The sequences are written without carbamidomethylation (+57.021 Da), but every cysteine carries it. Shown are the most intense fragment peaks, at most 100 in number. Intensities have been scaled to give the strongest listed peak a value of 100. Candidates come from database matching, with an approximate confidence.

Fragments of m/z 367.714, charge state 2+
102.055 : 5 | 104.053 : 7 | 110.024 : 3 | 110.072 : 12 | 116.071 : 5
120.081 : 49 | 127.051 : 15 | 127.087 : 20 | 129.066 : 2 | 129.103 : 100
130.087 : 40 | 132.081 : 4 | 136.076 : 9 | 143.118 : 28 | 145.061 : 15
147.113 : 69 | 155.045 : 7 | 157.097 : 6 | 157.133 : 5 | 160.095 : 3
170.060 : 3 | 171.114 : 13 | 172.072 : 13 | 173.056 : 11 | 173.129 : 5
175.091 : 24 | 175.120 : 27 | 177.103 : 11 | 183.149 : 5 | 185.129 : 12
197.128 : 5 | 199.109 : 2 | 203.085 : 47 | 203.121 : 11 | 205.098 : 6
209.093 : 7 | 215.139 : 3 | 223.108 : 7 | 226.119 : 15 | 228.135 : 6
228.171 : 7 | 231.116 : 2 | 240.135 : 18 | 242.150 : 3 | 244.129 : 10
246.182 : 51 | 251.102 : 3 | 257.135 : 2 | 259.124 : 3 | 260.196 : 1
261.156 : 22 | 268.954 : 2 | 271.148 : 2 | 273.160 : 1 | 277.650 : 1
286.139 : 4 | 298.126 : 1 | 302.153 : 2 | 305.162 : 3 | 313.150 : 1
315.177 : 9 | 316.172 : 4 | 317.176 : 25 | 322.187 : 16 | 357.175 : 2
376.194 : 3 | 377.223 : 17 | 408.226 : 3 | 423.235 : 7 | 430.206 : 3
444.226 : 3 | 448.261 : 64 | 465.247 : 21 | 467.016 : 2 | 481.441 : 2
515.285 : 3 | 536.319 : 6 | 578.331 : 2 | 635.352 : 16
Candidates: {"VGIGFNK": 0.99}
Share of listed intensity explained: 35%
Bonds covered: 6 of 6
Source protein: SCP domain-containing protein (HMPREF9195_00372, A0AA87NRP1)
Position in protein: 194-200
Observed mass: 733.413 Da
Order not fixed by the main ion series: none
Ions assigned: 120.081 imm(F) | 129.103 a2+ | 130.087 y1-NH3+ | 147.113 y1+ | 157.097 b2+ | 228.135 internal-GIG | 244.129 y2-NH3+ | 261.156 y2+ | 408.226 y3+ | 465.247 y4+ | 578.331 y5+ | 635.352 y6+

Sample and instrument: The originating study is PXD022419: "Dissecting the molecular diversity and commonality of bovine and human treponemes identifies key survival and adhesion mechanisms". Sample details: material: cell pellet. The proteins were cleaved with trypsin. Instrument of acquisition: Q Exactive.